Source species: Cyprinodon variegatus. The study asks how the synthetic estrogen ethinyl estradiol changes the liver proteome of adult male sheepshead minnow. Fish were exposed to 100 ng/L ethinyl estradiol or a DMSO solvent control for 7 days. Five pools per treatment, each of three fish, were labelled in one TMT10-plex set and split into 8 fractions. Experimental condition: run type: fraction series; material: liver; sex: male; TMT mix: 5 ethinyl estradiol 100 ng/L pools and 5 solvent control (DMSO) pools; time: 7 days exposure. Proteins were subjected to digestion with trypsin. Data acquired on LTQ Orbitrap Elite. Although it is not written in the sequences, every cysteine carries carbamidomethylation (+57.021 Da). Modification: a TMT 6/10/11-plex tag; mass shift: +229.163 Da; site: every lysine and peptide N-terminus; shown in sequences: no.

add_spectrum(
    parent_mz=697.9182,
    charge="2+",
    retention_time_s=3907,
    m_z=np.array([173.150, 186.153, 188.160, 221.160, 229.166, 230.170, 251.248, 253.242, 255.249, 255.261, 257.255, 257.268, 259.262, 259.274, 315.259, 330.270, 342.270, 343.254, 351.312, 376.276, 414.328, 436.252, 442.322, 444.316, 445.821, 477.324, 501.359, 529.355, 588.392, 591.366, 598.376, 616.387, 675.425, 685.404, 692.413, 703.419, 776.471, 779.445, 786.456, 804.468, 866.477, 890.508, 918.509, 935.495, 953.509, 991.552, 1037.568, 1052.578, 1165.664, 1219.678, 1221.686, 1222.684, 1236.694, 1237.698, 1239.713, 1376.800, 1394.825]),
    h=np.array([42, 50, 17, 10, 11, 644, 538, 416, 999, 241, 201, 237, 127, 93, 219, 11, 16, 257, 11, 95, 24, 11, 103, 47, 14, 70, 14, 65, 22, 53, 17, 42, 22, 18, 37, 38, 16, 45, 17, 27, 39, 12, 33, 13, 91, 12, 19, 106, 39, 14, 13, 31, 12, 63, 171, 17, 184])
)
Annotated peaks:
y1 376.276
y2 477.324
y3 591.366
y4 692.413
y5 779.445
y6 866.477
y7 953.509
y8 1052.578
b1 343.254
b2 442.322
b3 529.355
b4 616.387
b5 703.419
b6 804.468
b7 918.509
y7-18 935.495
b4-18 598.376
b5-18 685.404
b6-18 786.456
a1 315.259
a2 414.328
a3 501.359
a4 588.392
a5 675.425
a6 776.471
a7 890.508
parent 1394.825
tag ion 230.170
Rank 1: IVSSSTNTK
Match probability: 0.99
Elemental formula: C54[13C]8H109N13[15N]2O20
Calculated monoisotopic mass: 1393.8182 Da
Neutral mass: 1393.822 Da